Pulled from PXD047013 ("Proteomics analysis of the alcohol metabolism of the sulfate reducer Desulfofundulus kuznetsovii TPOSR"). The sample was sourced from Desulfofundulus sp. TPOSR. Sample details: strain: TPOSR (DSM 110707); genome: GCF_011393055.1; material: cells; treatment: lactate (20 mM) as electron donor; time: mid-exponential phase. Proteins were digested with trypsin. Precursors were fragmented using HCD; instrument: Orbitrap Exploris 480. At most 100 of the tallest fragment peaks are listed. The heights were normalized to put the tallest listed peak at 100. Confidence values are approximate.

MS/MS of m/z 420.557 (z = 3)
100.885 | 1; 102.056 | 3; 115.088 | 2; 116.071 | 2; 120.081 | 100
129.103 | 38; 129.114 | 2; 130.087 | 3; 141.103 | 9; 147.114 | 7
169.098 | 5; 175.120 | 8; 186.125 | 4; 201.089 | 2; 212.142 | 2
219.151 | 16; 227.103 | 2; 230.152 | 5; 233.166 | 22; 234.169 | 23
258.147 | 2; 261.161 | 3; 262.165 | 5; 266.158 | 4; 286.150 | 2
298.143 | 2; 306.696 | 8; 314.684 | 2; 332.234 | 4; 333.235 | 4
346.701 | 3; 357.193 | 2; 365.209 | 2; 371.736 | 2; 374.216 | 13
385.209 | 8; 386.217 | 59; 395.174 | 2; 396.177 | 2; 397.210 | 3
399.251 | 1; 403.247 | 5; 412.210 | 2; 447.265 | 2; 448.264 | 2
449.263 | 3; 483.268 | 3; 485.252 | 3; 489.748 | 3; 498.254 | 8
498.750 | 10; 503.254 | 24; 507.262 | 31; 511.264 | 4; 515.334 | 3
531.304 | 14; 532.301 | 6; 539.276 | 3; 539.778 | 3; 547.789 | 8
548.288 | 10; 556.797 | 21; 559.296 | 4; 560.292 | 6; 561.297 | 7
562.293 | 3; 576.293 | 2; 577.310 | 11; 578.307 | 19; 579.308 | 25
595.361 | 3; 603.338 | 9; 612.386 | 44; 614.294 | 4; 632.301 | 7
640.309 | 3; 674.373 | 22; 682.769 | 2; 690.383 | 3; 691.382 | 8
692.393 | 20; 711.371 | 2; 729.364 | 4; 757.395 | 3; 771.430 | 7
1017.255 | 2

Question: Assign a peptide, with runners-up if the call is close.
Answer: FVRQPEEAQR
Posterior probability: 0.99

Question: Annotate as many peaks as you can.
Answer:
  102.056 E immonium
  120.081 F immonium
  129.114 R immonium
  175.120 y1
  201.089 internal-EA
  219.151 a2
  227.103 internal-PE
  266.158 b4(2+)
  286.150 y2-NH3
  314.684 b5(2+)
  357.193 y3-NH3
  374.216 y3
  386.217 b3-NH3
  403.247 b3
  485.252 y4-H2O
  498.254 y8-H2O(2+)
  498.750 y8-NH3(2+)
  503.254 y4
  507.262 y8(2+)
  511.264 internal-RQPE
  531.304 b4
  547.789 y9-H2O(2+)
  548.288 y9-NH3(2+)
  556.797 y9(2+)
  614.294 y5-H2O
  632.301 y5
  729.364 y6
  757.395 b6

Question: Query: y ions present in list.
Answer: y1, y3, y4, y5, y6, y8 and y9.

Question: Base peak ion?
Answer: The peak at m/z 120.081 is assigned to F immonium, which represents the immonium ion of phenylalanine.

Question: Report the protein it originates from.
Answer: 4Fe-4S dicluster domain-containing protein (SAMN02745219_00971, A0A1M6DM77, Desulfofundulus thermosubterraneus), residues 40 to 49.

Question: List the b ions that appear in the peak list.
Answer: b3, b4, b5 and b6.